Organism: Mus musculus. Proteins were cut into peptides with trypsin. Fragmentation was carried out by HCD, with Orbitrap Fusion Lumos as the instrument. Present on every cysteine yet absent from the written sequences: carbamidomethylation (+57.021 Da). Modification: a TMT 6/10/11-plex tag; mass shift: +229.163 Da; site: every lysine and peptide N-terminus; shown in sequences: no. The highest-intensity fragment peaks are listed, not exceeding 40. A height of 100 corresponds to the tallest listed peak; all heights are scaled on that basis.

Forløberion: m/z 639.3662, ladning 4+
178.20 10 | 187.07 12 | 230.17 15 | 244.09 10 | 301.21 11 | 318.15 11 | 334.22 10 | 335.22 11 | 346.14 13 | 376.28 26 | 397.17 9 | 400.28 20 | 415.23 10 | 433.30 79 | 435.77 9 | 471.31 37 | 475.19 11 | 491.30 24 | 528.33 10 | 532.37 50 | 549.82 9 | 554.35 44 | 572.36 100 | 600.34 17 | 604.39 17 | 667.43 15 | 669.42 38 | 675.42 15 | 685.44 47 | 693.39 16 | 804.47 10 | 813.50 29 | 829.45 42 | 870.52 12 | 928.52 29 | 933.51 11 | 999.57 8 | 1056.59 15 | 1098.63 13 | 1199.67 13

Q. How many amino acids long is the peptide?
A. 21 amino acid residues.

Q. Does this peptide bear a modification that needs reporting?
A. No reportable modification.

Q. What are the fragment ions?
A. 187.07 = internal GE; 230.17 = cleaved tag; 244.09 = internal GEG; 301.21 = b1; 335.22 = y4 2+; 376.28 = y1; 397.17 = internal VCH; 400.28 = b2; 415.23 = y5 2+; 433.30 = y2; 471.31 = b3; 532.37 = y3; 549.82 = y8 2+; 554.35 = b4-H2O; 572.36 = b4; 600.34 = y9 2+; 667.43 = b5-H2O; 669.42 = y4; 685.44 = b5; 693.39 = y11 2+; 813.50 = b6; 829.45 = y5; 870.52 = b7; 928.52 = y6; 999.57 = b8; 1056.59 = b9; 1098.63 = y8; 1199.67 = y9

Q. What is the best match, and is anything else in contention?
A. AVATLQGEGLSVTGIVCHVGK
Confidence: confident

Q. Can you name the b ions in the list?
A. b1, b2, b3, b4, b5, b6, b7, b8 and b9.

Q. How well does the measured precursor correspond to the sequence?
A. m/z (calc) = 639.3661; error = +0.1 ppm.

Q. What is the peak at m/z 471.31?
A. m/z 471.31 is due to b3, that is, the first 3 residues (AVA), charge 1+.

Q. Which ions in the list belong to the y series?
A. y1, y2, y3, y4, y5, y6, y8, y9 and y11.